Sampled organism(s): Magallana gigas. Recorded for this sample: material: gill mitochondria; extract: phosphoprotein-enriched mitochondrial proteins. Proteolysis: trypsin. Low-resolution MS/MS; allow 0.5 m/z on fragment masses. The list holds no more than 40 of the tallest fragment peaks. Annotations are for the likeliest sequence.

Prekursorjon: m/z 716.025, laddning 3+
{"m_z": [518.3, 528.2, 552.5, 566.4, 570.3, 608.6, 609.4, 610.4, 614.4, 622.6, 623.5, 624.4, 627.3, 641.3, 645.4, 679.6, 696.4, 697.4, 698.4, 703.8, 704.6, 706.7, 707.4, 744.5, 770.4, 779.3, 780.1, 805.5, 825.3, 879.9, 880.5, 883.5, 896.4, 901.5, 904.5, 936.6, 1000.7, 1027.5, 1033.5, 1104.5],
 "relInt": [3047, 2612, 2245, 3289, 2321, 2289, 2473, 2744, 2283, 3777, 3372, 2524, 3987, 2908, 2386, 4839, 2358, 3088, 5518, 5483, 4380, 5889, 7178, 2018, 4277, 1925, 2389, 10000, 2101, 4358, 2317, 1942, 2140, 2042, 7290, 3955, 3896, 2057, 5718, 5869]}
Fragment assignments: [(901.5, "y8"), (879.9, "b16^2"), (936.6, "b17^2 +I"), (1000.7, "b18^2 +Q"), (570.3, "y5-17"), (883.5, "y8-18"), (614.4, "b11-18^2")]
Leading candidate: AALC[Carbamidomethyl]QLC[Carbamidomethyl]VDTLNAEQAIQK
Match confidence: 0.60
Neutral mass: 2145.053 Da